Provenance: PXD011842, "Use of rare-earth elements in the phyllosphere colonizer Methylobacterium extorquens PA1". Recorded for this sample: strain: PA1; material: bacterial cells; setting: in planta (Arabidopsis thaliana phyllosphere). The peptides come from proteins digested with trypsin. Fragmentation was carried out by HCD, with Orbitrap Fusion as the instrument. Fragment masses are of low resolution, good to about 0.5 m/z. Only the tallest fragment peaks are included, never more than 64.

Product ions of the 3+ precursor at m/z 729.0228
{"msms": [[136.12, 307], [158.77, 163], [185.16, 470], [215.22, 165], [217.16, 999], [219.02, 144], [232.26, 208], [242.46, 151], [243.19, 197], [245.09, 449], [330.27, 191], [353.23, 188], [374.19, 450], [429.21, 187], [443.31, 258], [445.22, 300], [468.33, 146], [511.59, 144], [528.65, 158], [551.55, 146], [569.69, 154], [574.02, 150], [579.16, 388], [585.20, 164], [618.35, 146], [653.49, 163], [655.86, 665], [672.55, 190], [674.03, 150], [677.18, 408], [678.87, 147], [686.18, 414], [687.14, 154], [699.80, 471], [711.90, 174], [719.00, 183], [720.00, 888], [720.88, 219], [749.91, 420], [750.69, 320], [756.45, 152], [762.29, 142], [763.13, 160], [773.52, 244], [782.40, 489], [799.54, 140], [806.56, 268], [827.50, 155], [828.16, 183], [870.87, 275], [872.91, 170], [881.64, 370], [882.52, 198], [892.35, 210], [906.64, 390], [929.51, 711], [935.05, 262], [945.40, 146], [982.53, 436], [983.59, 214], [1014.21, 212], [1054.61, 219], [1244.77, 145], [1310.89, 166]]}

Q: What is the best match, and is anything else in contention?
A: MLEAEITSGGDVTVEGQHVGR - 0.99

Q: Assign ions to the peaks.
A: a2 at 217.16, y13(2+) at 655.86, y7 at 782.40, y14(2+) at 699.80, b3 at 374.19, b2 at 245.09, y9 at 982.53, y15(2+) at 749.91, y18(2+) at 906.64, y8 at 881.64, b4 at 445.22, y17(2+) at 870.87, y16(2+) at 806.56, y9 iso1 at 983.59, y2 at 232.26, y8 iso1 at 882.52, y2-NH3 at 215.22, y4 at 468.33, y12-H2O(2+) at 618.35